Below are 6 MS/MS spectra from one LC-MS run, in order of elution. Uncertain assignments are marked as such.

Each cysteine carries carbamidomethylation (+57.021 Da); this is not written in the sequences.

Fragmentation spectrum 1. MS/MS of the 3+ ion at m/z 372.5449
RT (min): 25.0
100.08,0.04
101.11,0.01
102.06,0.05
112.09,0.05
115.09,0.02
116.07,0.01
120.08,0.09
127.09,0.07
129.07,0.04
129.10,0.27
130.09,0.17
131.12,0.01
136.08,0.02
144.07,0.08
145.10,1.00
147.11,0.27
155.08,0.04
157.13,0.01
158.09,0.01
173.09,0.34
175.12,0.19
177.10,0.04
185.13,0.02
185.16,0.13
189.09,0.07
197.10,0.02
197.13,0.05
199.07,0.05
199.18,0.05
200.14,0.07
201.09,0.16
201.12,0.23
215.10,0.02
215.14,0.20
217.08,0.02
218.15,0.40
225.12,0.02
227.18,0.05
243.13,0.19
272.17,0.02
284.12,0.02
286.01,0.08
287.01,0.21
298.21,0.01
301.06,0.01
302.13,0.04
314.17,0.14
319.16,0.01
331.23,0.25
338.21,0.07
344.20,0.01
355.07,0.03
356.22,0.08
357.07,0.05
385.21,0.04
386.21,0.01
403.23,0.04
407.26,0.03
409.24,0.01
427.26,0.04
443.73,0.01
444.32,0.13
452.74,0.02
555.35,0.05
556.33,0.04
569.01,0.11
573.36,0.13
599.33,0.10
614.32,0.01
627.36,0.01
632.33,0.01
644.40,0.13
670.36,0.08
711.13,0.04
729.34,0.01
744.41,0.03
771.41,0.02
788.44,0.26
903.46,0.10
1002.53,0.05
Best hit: LVDTAGRIDR, 0.90
Chemical formula: C46H82N16O16
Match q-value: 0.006
Measured neutral mass: 1114.613 Da
Residues the ladder does not order: A5-R7, I8-D9
Peak annotations: y7+ (788.44) | y1+ (175.12) | a2+ (185.16) | y8+ (903.46) | y5-NH3+ (599.33) | y6-NH3+ (670.36) | immonium R-NH3 (112.09) | y9+ (1002.53) | y3+ (403.23) | y7-NH3+ (771.41) | y1-NH3+ (158.09) | y6++ (344.20)
Probably co-isolated: TAEILAK [z=2] - y1+ (147.11) | b2+ (173.09) | y2+ (218.15) | b3+ (302.13) | y3+ (331.23) | y4+ (444.32) | y5+ (573.36) | y6+ (644.40)

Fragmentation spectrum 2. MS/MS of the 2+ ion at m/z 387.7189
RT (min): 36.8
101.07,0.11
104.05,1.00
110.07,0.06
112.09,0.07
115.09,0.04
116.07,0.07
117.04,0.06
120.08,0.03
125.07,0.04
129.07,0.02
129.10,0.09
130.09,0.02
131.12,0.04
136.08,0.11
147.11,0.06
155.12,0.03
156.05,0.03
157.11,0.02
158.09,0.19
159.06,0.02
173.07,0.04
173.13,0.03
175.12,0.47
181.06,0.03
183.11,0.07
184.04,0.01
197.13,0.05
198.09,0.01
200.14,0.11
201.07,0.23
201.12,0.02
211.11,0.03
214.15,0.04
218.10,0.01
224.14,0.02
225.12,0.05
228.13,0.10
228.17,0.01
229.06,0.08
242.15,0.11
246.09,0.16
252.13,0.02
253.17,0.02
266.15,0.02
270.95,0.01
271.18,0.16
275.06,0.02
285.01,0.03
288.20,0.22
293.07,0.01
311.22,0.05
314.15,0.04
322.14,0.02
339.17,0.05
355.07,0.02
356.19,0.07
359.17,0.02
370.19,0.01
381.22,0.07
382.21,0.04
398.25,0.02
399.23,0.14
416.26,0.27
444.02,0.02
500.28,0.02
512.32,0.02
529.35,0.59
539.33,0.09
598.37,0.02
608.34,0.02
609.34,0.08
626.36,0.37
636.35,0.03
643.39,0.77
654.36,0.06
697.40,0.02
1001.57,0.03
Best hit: MGGLQLR, 0.50; MGGLLQR, 0.20
These differ by one swap of neighbours.
Measured neutral mass: 773.423 Da
Peak annotations for the first candidate: immonium M (104.05) | y6+ (643.39) | y4+ (529.35) | y1+ (175.12) | y6-NH3+ (626.36) | y3+ (416.26) | y2+ (288.20) | y1-NH3+ (158.09) | y2-NH3+ (271.18) | b3+ (246.09) | y3-NH3+ (399.23) | int(LQ) (242.15) | int(GGL) (228.13) | int(GGLQ) (356.19) | immonium R-NH3 (112.09) | int(LQ-CO) (214.15) | y4-NH3+ (512.32) | y3-H2O+ (398.25) | b4+ (359.17) | y1-H2O+ (157.11) | a3+ (218.10)

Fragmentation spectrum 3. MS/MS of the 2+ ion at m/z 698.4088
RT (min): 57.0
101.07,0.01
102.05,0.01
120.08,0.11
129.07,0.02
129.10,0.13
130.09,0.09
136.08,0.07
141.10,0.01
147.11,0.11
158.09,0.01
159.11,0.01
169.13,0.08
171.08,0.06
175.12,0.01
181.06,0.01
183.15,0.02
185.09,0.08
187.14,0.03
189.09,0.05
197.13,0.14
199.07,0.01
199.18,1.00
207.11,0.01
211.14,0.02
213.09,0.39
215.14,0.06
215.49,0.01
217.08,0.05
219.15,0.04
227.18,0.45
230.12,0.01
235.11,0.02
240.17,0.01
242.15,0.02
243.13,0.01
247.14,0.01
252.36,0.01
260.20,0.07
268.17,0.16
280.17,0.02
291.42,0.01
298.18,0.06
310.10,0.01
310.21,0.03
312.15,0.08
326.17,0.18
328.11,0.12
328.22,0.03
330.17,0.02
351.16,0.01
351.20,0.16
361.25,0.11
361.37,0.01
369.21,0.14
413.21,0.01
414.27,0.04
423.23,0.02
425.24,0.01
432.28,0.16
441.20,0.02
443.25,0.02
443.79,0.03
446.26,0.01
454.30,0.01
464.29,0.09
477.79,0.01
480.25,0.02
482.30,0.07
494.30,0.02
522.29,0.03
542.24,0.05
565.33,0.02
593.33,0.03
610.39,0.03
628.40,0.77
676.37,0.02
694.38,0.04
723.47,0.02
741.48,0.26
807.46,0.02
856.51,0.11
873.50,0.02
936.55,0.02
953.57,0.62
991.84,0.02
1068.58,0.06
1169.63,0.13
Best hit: ILTDPDLPVATLK, 0.99
Chemical formula: C64H110N14O20
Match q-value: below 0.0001
From protein: Large ribosomal subunit protein bL25 (rplY, A0A0B7GS07)
Measured neutral mass: 1394.803 Da
Residues the ladder does not order: P8-V9
Peak annotations: a2+ (199.18) | y6+ (628.40) | y9+ (953.57) | b2+ (227.18) | int(DP) (213.09) | y7+ (741.48) | int(PDL) (326.17) | y4+ (432.28) | int(PVA) (268.17) | int(PVAT) (369.21) | int(PV) (197.13) | y1-H2O+ (129.10) | y11+ (1169.63) | int(DPD) (328.11) | y1+ (147.11) | y8+ (856.51) | y3+ (361.25) | y1-NH3+ (130.09) | int(LTD-H2O) (312.15) | int(PV-CO) (169.13) | int(DP-CO) (185.09) | int(PVATL) (482.30) | y2+ (260.20) | int(LT) (215.14) | y10+ (1068.58) | int(TD) (217.08) | int(TD-CO) (189.09) | y4-H2O+ (414.27) | b5-H2O+ (522.29) | y6-H2O+ (610.39) | int(PDLPVA) (593.33) | b3+ (328.22) | b3-H2O+ (310.21) | int(LT-CO) (187.14) | int(LTD) (330.17) | int(LP) (211.14) | int(LP-CO) (183.15) | b4+ (443.25) | y9-NH3+ (936.55) | int(PDLP) (423.23) | y7-H2O+ (723.47) | b4-H2O+ (425.24) | int(TD-H2O) (199.07)

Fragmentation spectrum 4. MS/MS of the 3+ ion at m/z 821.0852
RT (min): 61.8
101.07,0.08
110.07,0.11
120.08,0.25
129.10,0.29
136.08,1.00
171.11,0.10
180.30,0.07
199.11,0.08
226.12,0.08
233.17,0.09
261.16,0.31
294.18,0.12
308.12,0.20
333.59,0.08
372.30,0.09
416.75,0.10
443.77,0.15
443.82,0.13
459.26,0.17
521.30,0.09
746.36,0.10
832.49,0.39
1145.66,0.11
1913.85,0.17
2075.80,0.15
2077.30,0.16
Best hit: SGYIDEHGNNQTSIIPTIFINK, 0.60
Measured neutral mass: 2460.234 Da
Peak annotations: immonium Y (136.08) | y7+ (832.49) | y2+ (261.16) | y1-H2O+ (129.10) | immonium F (120.08) | b3+ (308.12) | int(PTIF) (459.26) | immonium H (110.07) | int(PT-CO) (171.11) | y7++ (416.75) | immonium Q (101.07) | int(PT) (199.11)

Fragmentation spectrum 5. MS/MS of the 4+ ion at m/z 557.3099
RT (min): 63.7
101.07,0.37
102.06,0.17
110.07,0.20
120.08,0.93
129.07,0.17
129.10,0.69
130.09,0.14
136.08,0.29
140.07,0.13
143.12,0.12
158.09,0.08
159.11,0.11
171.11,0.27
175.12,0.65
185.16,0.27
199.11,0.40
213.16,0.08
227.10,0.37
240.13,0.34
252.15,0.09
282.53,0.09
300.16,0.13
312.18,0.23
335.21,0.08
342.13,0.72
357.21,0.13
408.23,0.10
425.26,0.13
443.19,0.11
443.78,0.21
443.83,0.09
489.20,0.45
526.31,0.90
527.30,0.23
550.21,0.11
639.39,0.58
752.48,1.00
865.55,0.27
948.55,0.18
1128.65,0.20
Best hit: EKLSSVQTPEDFILLTIHR, 0.90
Chemical formula: C100H164N26O31
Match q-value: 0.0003
From protein: UDP-N-acetylglucosamine 2-epimerase (Non-hydrolyzing) (FUT82_08550, A0A0B7GTV6)
Measured neutral mass: 2225.210 Da
Residues the ladder does not order: E1-I13
Peak annotations: y6+ (752.48) | immonium F (120.08) | y4+ (526.31) | int(PED) (342.13) | y1+ (175.12) | y5+ (639.39) | int(PEDF) (489.20) | int(TP) (199.11) | int(PE) (227.10) | immonium Q (101.07) | b2-H2O+ (240.13) | int(TP-CO) (171.11) | y2+ (312.18) | immonium H (110.07) | a1+ (102.06) | y3+ (425.26) | y3-NH3+ (408.23) | y1-NH3+ (158.09)

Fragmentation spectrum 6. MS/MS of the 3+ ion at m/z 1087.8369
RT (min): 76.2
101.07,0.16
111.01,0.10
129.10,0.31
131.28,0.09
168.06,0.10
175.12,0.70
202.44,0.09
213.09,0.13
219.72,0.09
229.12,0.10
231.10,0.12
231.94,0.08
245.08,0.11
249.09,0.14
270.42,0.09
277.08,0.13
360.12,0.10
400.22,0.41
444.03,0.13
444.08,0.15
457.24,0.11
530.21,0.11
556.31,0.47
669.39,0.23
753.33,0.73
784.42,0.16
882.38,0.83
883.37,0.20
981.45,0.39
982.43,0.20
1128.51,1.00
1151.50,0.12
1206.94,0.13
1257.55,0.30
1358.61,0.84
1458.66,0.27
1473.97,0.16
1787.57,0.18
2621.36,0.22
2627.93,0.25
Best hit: VGKDGVIDVDEAQTM(+15.99)ETVTEFVEGMQFDR, 0.90
Chemical formula: C138H217N35O52S2
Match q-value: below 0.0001
From protein: Chaperonin GroEL (groL, A0A0B7GQ81)
Measured neutral mass: 3260.489 Da
Residues the ladder does not order: V1-D4, V9-V18, G24-D28
Peak annotations: y9+ (1128.51) | y11+ (1358.61) | y7+ (882.38) | y6+ (753.33) | y1+ (175.12) | b6+ (556.31) | b4+ (400.22) | y8+ (981.45) | a2+ (129.10) | y10+ (1257.55) | b7+ (669.39) | immonium Q (101.07) | b8+ (784.42) | int(TM(+15.99)) (249.09) | int(ET-H2O) (213.09) | int(M(+15.99)E) (277.08) | int(ET) (231.10) | int(DE) (245.08) | b5+ (457.24) | int(ID) (229.12)

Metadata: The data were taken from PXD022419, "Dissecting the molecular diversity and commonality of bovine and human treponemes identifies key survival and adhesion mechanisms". Experimental condition: material: cell pellet. Digestion: trypsin. MS/MS acquired on Q Exactive.